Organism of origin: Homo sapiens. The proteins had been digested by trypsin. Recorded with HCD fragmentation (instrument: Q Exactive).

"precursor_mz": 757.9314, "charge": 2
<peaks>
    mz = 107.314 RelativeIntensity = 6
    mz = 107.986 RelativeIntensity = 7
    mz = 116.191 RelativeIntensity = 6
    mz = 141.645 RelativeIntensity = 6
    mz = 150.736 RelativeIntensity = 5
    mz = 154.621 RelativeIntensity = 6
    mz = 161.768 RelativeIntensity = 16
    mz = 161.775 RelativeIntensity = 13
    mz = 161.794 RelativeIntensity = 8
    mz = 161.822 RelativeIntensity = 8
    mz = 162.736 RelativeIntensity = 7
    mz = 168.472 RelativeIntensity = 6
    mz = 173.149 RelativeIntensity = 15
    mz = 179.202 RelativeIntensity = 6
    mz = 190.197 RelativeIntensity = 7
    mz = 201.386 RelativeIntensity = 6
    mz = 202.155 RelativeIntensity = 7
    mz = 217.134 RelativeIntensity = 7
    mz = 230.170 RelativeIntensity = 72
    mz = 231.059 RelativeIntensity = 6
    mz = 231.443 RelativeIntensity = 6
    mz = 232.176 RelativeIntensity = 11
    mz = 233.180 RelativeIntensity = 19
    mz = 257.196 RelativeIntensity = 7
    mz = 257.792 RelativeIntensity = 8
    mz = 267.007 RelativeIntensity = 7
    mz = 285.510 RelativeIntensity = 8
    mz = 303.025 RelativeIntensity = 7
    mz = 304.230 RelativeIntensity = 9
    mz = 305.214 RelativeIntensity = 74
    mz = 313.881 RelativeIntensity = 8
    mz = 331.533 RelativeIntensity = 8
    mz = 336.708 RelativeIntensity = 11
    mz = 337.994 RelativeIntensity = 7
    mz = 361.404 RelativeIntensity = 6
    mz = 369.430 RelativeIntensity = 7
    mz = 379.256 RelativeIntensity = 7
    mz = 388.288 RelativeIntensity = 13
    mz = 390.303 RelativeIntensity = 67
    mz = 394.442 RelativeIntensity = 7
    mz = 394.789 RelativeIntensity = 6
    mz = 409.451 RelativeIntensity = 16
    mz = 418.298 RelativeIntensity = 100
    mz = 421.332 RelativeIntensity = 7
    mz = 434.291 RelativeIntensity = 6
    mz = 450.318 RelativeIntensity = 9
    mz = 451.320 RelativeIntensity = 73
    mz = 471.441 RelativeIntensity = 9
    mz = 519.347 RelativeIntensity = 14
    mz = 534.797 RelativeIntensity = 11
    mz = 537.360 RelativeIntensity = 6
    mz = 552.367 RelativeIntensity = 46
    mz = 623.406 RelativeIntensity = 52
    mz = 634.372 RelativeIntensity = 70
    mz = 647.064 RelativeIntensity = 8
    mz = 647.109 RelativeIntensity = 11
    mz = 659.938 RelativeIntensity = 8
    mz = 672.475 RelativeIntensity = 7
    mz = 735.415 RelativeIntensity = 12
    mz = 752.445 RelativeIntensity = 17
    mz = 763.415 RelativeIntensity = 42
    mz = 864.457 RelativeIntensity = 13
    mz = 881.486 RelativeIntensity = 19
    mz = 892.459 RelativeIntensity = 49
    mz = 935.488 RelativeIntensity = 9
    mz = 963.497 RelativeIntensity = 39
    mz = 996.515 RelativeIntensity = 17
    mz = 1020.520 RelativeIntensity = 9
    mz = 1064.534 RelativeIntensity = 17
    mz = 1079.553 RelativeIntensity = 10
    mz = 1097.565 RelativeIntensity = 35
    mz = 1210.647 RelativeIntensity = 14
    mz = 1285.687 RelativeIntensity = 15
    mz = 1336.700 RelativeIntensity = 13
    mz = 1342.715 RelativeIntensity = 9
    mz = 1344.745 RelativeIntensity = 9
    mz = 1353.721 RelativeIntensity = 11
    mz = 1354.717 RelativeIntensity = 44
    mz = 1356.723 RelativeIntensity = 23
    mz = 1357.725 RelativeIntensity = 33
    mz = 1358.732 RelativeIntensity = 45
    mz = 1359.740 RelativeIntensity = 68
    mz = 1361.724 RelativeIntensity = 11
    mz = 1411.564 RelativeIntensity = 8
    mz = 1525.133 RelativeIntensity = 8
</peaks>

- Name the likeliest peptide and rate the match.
  (tmtpro)-ITDEEATK(tmtpro)
Confidence in the match: very strong, 99%
Competing matches: -

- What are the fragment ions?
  {"305.214": "whole tag", "390.303": "a1+", "418.298": "b1+", "434.291": "y1-NH3+", "451.320": "y1+", "519.347": "b2+", "552.367": "y2+", "623.406": "y3+", "634.372": "b3+", "735.415": "y4-NH3+", "752.445": "y4+", "763.415": "b4+", "864.457": "y5-NH3+", "881.486": "y5+", "892.459": "b5+", "963.497": "b6+", "996.515": "y6+", "1064.534": "b7+", "1079.553": "y7-H2O+", "1097.565": "y7+"}